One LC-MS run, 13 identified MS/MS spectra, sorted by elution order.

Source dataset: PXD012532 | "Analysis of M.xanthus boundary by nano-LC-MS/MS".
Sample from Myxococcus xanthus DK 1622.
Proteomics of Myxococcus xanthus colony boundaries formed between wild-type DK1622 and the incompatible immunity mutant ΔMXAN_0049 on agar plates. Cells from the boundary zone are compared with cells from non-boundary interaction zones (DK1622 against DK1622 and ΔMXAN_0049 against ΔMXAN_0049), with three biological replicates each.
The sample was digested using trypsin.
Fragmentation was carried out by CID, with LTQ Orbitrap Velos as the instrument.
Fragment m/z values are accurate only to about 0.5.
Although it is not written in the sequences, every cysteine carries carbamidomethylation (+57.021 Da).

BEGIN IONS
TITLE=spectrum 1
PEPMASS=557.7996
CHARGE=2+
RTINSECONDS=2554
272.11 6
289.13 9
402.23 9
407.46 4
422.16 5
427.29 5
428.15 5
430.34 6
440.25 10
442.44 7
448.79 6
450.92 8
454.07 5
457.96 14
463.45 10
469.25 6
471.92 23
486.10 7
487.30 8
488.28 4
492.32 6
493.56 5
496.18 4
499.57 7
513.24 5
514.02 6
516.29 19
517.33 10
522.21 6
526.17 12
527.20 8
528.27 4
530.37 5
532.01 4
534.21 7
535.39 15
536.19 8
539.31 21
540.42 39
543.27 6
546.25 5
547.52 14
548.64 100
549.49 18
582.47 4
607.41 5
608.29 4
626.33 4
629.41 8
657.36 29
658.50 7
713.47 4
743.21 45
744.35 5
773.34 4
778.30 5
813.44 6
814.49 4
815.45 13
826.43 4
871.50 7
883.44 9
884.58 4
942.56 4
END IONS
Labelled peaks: 289.13 y2, 402.23 y3, 516.29 y4, 629.41 y5, 743.21 y6, 871.50 y7, 942.56 y8, 471.92 y8(2+), 713.47 b7, 826.43 b8, 272.11 y2-NH3, 469.25 b5-NH3, 548.64 parent-H2O(2+), 744.35 y6 M+1
Suggested sequence: ATAQNLNLNR - 99%
Mods: none
Intensity explained: 37%
Bond coverage: 7 of 9
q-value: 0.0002
Protein: Peptidase, M14 family (MXAN_0964, Q1DDP8)
Protein positions: 160-169
Measured neutral mass: 1113.585 Da
Residues whose order the peaks leave open: A1-T2, N9-R10

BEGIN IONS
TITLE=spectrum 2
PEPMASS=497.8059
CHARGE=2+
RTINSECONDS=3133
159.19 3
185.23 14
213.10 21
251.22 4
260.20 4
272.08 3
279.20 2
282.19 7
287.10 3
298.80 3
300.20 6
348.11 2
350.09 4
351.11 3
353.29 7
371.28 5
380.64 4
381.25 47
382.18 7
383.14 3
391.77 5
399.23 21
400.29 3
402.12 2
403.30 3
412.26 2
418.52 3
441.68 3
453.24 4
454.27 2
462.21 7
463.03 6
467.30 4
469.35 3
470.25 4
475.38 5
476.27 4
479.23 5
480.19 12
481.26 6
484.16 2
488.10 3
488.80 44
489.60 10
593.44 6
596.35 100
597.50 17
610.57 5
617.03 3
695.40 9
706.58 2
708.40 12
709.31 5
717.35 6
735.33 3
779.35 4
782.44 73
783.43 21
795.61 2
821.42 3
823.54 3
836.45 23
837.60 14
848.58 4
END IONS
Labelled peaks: 596.35 y5, 695.40 y6, 782.44 y7, 213.10 b2, 300.20 b3, 399.23 b4, 282.19 b3-H2O, 381.25 b4-H2O, 185.23 a2, 371.28 a4, 488.80 parent-H2O(2+), 597.50 y5 M+1, 783.43 y7 M+1
Suggested sequence: VISVPVQPR - 99%
Mods: none
Intensity explained: 61%
Bond coverage: 3 of 8
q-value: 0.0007
Measured neutral mass: 993.597 Da
Residues whose order the peaks leave open: V1-I2, P5-R9

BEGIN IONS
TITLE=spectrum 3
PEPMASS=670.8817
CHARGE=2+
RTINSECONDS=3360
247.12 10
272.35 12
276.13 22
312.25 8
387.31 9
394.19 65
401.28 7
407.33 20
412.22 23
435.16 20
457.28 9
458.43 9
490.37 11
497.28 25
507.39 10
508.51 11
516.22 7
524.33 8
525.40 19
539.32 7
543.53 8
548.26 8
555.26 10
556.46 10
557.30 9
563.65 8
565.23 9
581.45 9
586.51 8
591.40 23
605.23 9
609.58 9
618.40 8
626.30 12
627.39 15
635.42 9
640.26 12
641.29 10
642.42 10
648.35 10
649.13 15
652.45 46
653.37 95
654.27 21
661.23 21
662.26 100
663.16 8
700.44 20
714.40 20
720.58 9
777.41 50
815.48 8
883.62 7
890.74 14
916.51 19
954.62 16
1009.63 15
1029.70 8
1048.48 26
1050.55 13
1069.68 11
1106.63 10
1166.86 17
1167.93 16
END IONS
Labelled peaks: 272.35 y2, 401.28 y3, 586.51 y5, 714.40 y7, 815.48 y8, 916.51 y9, 1029.70 y10, 312.25 b3, 627.39 b6, 883.62 b9, 1069.68 b11, 1166.86 b12, 407.33 b4-H2O, 508.51 b5-H2O, 609.58 b6-H2O, 662.26 parent-H2O(2+)
Suggested sequence: VLVLTTGAQGEPR - 99%
Mods: none
Intensity explained: 25%
Bond coverage: 9 of 12
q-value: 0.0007
Protein: Ribonuclease J (rnj, Q1DC87)
Protein positions: 286-298
Measured neutral mass: 1339.749 Da
Residues whose order the peaks leave open: V1-V3, G7-A8

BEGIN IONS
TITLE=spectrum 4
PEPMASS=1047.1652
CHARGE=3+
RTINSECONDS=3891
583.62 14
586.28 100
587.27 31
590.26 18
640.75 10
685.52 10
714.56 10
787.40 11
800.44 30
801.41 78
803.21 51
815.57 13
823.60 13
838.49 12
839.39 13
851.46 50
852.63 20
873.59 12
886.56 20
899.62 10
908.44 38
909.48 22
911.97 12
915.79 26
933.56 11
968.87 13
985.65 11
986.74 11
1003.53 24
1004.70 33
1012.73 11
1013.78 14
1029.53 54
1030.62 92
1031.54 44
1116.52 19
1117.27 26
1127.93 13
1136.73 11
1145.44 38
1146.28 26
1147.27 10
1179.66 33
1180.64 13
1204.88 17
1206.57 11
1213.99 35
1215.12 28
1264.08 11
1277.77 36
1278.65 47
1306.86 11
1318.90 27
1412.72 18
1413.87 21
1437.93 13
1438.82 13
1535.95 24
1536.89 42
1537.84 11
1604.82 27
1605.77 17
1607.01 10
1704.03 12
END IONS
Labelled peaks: 586.28 y6, 815.57 y8, 886.56 y9, 985.65 y10, 1179.66 y12, 1604.82 y17, 803.21 y17(2+), 838.49 y18(2+), 911.97 y19(2+), 968.87 y20(2+), 1145.44 y25(2+), 1213.99 y26(2+), 851.46 b8, 908.44 b9, 1535.95 b16, 1704.03 b18, 1127.93 b24(2+), 1277.77 b27(2+), 1438.82 b31-H2O(2+), 1116.52 y24(2+) or b12-NH3, 587.27 y6 M+1, 909.48 b9 M+1, 1180.64 y12 M+1, 1605.77 y17 M+1
Suggested sequence: VGAEEEVHGPGAAIFAPAGAEHGVANDGPDAAR - 90%
Mods: none
Intensity explained: 42%
Bond coverage: 13 of 32
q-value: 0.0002
Protein: Cupin domain protein (MXAN_6340, Q1CYQ8)
Protein positions: 64-96
Measured neutral mass: 3138.474 Da
Residues whose order the peaks leave open: V1-V7, P10-A13, P17-A18, G19-E21, H22-G23, N26-D27, G28-R33

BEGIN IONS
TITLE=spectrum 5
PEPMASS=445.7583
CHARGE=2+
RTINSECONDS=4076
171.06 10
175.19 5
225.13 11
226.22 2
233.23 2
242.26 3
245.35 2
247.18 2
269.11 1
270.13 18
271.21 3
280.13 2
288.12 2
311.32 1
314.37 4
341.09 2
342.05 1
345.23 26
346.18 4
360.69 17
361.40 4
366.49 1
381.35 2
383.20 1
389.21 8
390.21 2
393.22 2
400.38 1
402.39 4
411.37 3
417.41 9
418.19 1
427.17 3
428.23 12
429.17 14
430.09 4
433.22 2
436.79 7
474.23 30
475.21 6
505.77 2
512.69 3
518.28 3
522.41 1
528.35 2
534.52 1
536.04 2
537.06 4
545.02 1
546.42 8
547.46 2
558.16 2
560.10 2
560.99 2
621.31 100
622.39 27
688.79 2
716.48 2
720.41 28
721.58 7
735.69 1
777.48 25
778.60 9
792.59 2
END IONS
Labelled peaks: 175.19 y1, 474.23 y4, 621.31 y5, 720.41 y6, 360.69 y6(2+), 777.48 y7, 171.06 b2, 270.13 b3, 716.48 b7, 242.26 a3, 389.21 y7(2+) or a4, 436.79 parent-H2O(2+), 475.21 y4 M+1, 622.39 y5 M+1, 721.58 y6 M+1, 778.60 y7 M+1
Suggested sequence: LGVFDALR - 99%
Mods: none
Intensity explained: 64%
Bond coverage: 5 of 7
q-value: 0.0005
Protein: SDR family NAD(P)-dependent oxidoreductase (HNV28_16565, A0A7Y4MRX5)
Protein positions: 1071-1078
Measured neutral mass: 889.502 Da
Residues whose order the peaks leave open: D5-L7

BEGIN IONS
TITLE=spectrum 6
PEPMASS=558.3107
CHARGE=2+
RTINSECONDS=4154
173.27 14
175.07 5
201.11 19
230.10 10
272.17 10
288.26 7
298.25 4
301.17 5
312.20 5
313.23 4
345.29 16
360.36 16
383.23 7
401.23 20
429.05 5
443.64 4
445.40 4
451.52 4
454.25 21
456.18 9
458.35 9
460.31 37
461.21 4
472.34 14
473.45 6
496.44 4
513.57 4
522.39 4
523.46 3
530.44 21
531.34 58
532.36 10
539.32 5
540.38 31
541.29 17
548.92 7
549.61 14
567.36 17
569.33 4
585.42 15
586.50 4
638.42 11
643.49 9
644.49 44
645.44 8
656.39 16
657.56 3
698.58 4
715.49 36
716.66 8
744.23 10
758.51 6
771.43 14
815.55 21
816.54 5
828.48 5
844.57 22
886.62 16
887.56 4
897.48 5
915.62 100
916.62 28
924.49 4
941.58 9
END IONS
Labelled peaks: 175.07 y1, 288.26 y2, 345.29 y3, 460.31 y4, 531.34 y5, 644.49 y6, 715.49 y7, 844.57 y8, 915.62 y9, 458.35 y9(2+), 201.11 b2, 272.17 b3, 401.23 b4, 472.34 b5, 585.42 b6, 656.39 b7, 771.43 b8, 828.48 b9, 941.58 b10, 897.48 y9-H2O, 383.23 b4-H2O, 454.25 b5-H2O, 567.36 b6-H2O, 638.42 b7-H2O, 173.27 a2, 549.61 parent-H2O(2+), 461.21 y4 M+1, 473.45 b5 M+1, 532.36 y5 M+1, 586.50 b6 M+1, 645.44 y6 M+1, 657.56 b7 M+1, 716.66 y7 M+1, 916.62 y9 M+1
Suggested sequence: TVAEALADGLR - 99%
Mods: none
Intensity explained: 71%
Bond coverage: 9 of 10
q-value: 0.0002
Protein: Orotidine 5'-phosphate decarboxylase (pyrF, P24220)
Protein positions: 175-185
Measured neutral mass: 1114.607 Da
Residues whose order the peaks leave open: T1-V2

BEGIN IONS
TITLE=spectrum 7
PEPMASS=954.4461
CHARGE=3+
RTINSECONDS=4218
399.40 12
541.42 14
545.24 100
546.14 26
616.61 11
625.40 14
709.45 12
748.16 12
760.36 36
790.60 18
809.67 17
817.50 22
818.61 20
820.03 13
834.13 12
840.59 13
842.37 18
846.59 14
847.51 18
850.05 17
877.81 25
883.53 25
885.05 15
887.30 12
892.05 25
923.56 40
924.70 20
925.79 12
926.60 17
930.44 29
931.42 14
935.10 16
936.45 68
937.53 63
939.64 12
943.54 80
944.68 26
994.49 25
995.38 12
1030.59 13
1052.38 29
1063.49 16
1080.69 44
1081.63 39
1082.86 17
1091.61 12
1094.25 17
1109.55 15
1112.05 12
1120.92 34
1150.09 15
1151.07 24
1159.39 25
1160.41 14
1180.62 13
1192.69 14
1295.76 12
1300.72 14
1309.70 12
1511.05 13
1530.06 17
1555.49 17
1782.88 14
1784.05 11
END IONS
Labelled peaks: 545.24 y5, 846.59 y8, 943.54 y9, 1080.69 y10, 877.81 y16(2+), 760.36 b7, 923.56 b8, 994.49 b9, 1159.39 b21(2+), 1300.72 b24(2+), 1150.09 b21-H2O(2+), 546.14 y5 M+1, 924.70 b8 M+1, 944.68 y9 M+1, 995.38 b9 M+1
Suggested sequence: AYMEGAHYANGEFIQVHPTSIPGEDK - 90%
Mods: none
Intensity explained: 35%
Bond coverage: 9 of 25
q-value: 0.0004
Protein: succinate dehydrogenase (sdhA, Q1D6J1)
Protein positions: 222-247
Measured neutral mass: 2860.316 Da
Residues whose order the peaks leave open: A1-H7, G11-V16, T19-I21, P22-E24, D25-K26

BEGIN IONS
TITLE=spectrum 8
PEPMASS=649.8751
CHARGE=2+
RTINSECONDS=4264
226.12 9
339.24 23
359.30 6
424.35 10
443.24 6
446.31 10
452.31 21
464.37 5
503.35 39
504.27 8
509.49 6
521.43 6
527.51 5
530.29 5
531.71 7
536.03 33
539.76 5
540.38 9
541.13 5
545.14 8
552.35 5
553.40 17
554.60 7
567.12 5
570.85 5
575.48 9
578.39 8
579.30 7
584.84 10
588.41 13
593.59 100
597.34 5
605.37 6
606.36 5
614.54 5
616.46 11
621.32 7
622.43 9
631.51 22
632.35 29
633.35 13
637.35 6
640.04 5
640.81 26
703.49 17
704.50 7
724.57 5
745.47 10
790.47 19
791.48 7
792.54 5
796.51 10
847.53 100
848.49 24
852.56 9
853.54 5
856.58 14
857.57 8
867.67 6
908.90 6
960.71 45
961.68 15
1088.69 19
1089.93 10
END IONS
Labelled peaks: 359.30 y3, 446.31 y4, 503.35 y5, 616.46 y6, 703.49 y7, 790.47 y8, 847.53 y9, 960.71 y10, 1088.69 y11, 593.59 y12(2+), 339.24 b3, 452.31 b4, 509.49 b5, 796.51 b8, 853.54 b9, 536.03 y11-H2O(2+), 578.39 b6-H2O, 424.35 a4 or y9(2+), 640.81 parent-H2O(2+), 504.27 y5 M+1, 704.50 y7 M+1, 791.48 y8 M+1, 848.49 y9 M+1, 961.68 y10 M+1
Suggested sequence: LPQLGSSLGSAIR - 99%
Mods: none
Intensity explained: 63%
Bond coverage: 10 of 12
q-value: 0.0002
Protein: Sec-independent protein translocase protein TatA (tatA, Q1D854)
Protein positions: 35-47
Measured neutral mass: 1297.736 Da
Residues whose order the peaks leave open: A11-R13

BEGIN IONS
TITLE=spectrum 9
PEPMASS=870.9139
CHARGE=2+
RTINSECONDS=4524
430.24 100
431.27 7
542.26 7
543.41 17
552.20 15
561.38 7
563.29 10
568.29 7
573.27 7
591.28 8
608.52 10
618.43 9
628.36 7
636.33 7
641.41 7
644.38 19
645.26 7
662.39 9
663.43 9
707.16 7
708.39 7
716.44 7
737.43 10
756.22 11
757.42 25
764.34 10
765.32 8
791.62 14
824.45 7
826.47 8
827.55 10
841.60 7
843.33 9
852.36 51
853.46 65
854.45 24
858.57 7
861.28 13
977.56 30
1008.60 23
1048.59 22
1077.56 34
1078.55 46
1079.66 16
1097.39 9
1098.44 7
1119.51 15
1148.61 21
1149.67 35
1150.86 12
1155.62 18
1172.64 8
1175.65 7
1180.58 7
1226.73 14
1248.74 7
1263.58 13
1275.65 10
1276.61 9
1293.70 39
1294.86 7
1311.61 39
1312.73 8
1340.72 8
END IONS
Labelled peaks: 430.24 y4, 543.41 y5, 644.38 y6, 977.56 y9, 1048.59 y10, 1119.51 y11, 1263.58 y13, 764.34 b8, 1097.39 b11, 1311.61 b13, 1180.58 b12-H2O, 431.27 y4 M+1, 645.26 y6 M+1, 1098.44 b11 M+1, 1312.73 b13 M+1
Suggested sequence: TNDFGSAAGEFTIPTGR - 99%
Mods: none
Intensity explained: 30%
Bond coverage: 7 of 16
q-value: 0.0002
Protein: Alpha-2-macroglobulin (MXAN_2974, Q1D840)
Protein positions: 638-654
Measured neutral mass: 1739.813 Da
Residues whose order the peaks leave open: T1-F4, G5-S6, G9-F11, P14-R17

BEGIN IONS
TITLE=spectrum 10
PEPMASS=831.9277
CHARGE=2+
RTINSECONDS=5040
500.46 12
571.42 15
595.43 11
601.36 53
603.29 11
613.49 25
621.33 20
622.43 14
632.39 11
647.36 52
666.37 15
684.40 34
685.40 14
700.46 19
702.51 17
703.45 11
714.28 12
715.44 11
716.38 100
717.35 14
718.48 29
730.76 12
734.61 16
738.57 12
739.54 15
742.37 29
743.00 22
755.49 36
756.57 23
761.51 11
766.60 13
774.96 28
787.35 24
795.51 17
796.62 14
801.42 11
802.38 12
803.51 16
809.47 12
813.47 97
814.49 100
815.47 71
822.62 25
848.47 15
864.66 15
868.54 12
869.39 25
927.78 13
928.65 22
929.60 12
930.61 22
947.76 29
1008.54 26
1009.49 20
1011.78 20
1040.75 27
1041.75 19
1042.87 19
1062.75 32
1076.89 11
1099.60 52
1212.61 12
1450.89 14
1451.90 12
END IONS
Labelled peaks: 601.36 y5, 716.38 y6, 815.47 y7, 928.65 y8, 1099.60 y10, 1212.61 y11, 621.33 b6, 848.47 b8, 603.29 b6-H2O, 929.60 y8 M+1
Suggested sequence: TYDALGNLVDPESLR - 90%
Mods: none
Intensity explained: 24%
Bond coverage: 7 of 14
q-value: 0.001
Protein: Lipoprotein (MXAN_2270, Q1DA32)
Protein positions: 189-203
Measured neutral mass: 1661.841 Da
Residues whose order the peaks leave open: T1-A4, P11-R15

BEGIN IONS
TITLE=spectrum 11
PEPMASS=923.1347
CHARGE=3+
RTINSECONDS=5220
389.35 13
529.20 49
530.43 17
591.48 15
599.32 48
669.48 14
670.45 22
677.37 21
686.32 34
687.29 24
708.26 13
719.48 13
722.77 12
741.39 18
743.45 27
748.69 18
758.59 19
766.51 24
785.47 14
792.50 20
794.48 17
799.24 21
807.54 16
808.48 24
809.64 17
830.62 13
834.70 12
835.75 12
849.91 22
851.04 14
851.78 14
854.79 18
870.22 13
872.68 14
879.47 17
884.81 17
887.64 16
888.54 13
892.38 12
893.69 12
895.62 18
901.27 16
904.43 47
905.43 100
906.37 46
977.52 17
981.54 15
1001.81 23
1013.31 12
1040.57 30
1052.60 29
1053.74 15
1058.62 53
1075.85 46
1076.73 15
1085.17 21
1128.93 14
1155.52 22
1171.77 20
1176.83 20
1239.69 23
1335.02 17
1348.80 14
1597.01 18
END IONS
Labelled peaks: 389.35 y3, 599.32 y5, 686.32 y6, 743.45 y7, 830.62 y8, 1058.62 y11, 1171.77 y12, 1335.02 y26(2+), 981.54 b9, 1052.60 b10, 1597.01 b15, 1013.31 b20(2+), 1085.17 b22(2+), 1239.69 b25(2+), 669.48 y6-NH3, 1040.57 y11-H2O, 799.24 b15(2+) or y16-H2O(2+), 1053.74 b10 M+1
Suggested sequence: VPPQTPFDVATTNDIIGGNSGSPLVDR - 90%
Mods: none
Intensity explained: 30%
Bond coverage: 11 of 26
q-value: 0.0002
Protein: Dipeptidyl-peptidase (MXAN_0870, Q1DDZ2)
Protein positions: 600-626
Measured neutral mass: 2766.382 Da
Residues whose order the peaks leave open: P2-V9, T11-I15, G17-N19, P23-L24, D26-R27

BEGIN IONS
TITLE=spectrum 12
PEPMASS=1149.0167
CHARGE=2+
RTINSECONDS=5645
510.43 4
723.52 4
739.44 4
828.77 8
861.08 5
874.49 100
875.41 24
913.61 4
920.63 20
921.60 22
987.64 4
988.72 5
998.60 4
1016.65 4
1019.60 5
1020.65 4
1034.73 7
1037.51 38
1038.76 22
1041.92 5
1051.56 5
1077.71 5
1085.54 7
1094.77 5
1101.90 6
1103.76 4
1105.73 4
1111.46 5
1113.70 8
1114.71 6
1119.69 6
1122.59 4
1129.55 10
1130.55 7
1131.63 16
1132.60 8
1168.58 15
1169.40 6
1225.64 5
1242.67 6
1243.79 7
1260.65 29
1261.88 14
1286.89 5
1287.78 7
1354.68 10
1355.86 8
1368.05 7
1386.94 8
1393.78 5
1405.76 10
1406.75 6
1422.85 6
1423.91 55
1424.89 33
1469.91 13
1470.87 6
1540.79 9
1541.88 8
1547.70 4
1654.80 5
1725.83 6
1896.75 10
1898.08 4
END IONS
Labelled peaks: 874.49 y7, 1037.51 y8, 1168.58 y9, 1354.68 y10, 1469.91 y11, 1540.79 y12, 1113.70 y19(2+), 1129.55 b11, 1260.65 b12, 1423.91 b13, 1896.75 b17, 1019.60 y8-H2O, 739.44 b8-H2O, 1242.67 b12-H2O, 1405.76 b13-H2O, 875.41 y7 M+1, 1130.55 b11 M+1, 1169.40 y9 M+1, 1355.86 y10 M+1, 1406.75 b13-H2O M+1, 1424.89 b13 M+1, 1470.87 y11 M+1, 1541.88 y12 M+1
Suggested sequence: ALATSEALADWMYPNDFEPR - 90%
Mods: none
Intensity explained: 60%
Bond coverage: 8 of 19
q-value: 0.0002
Protein: Activator of Hsp90 ATPase homologue 1/2-like C-terminal domain-containing protein (MXAN_7502, Q1CVG8)
Protein positions: 22-41
Measured neutral mass: 2296.019 Da
Residues whose order the peaks leave open: L2-L8, P14-F17, E18-R20

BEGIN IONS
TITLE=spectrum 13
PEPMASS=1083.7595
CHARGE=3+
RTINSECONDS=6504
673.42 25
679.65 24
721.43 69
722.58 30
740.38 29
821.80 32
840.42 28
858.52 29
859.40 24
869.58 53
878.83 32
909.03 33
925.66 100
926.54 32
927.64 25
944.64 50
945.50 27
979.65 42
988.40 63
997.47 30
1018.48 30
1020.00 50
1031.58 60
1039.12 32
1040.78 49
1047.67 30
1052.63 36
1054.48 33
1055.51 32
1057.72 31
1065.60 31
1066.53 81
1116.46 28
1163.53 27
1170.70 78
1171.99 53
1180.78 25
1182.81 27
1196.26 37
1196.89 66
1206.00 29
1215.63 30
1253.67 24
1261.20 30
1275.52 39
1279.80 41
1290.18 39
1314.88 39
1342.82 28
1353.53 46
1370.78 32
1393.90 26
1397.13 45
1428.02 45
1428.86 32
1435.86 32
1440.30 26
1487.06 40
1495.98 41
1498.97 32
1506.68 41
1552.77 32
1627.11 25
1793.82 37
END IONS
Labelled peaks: 721.43 y6, 1054.48 y9, 1342.82 y11, 821.80 y14(2+), 1052.63 y18(2+), 1116.46 y19(2+), 1196.89 y20(2+), 1353.53 y23(2+), 673.42 b6, 858.52 b8, 1018.48 b9, 1275.52 b11, 1506.68 b13, 1793.82 b16, 840.42 b8-H2O, 722.58 y6 M+1
Suggested sequence: GEVCVQGQCQECATDANCQEGFTCQANK - 99%
Mods: only the fixed ones
Intensity explained: 24%
Bond coverage: 12 of 27
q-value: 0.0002
Protein: OmpA family protein (MXAN_5152, Q1D218)
Protein positions: 37-64
Measured neutral mass: 3248.257 Da
Residues whose order the peaks leave open: G1-V5, G7-Q8, C12-A13, D15-A16, C18-Q19, E20-F22, T23-K28